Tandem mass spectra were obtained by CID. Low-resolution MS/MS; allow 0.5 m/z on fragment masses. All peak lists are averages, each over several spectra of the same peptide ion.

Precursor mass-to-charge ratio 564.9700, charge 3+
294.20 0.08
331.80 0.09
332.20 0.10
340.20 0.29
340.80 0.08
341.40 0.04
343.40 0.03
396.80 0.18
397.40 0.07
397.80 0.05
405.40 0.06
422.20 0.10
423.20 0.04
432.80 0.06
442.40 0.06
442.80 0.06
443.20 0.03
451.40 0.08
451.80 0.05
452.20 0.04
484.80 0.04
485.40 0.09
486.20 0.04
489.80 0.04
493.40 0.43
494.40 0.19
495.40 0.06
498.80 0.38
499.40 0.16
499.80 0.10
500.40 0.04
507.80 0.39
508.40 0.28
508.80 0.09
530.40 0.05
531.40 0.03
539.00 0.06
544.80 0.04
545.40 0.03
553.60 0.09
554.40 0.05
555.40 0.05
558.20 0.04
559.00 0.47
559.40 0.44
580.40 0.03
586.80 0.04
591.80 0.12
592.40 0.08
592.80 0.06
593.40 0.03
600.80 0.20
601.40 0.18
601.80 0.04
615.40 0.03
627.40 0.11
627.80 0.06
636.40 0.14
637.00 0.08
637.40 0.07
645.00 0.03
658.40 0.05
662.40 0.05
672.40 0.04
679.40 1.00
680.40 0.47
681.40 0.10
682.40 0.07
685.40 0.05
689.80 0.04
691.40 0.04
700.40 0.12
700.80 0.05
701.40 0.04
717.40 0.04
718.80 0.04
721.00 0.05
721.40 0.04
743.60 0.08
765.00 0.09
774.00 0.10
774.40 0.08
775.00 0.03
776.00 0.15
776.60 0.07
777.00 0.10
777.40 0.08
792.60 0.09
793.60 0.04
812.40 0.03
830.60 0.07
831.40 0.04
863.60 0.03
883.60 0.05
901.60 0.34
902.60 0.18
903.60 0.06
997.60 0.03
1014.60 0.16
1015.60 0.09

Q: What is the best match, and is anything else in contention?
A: AATLKDTEAIWAQFK
Chance of being right: 99%
Could also be: none in contention

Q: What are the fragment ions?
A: 294.20 is y2; 396.80 is y6 2+; 422.20 is y3; 451.40 is b9 2+; 485.40 is b5; 486.20 is b5 13C; 493.40 is y4; 494.40 is y4 13C; 498.80 is b10-H2O 2+; 507.80 is b10 2+; 559.00 is precursor-H2O 3+; 600.80 is b11 2+; 627.40 is b12-H2O 2+; 636.40 is b12 2+; 679.40 is y5; 680.40 is y5 13C; 700.40 is b13 2+; 765.00 is b14-H2O 2+; 774.00 is b14 2+; 776.00 is y13 2+; 792.60 is y6; 793.60 is y6 13C; 830.60 is b8; 831.40 is b8 13C; 863.60 is y7; 901.60 is b9; 902.60 is b9 13C; 1014.60 is b10; 1015.60 is b10 13C

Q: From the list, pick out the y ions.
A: y2, y3, y4, y5, y6, y7 and y13.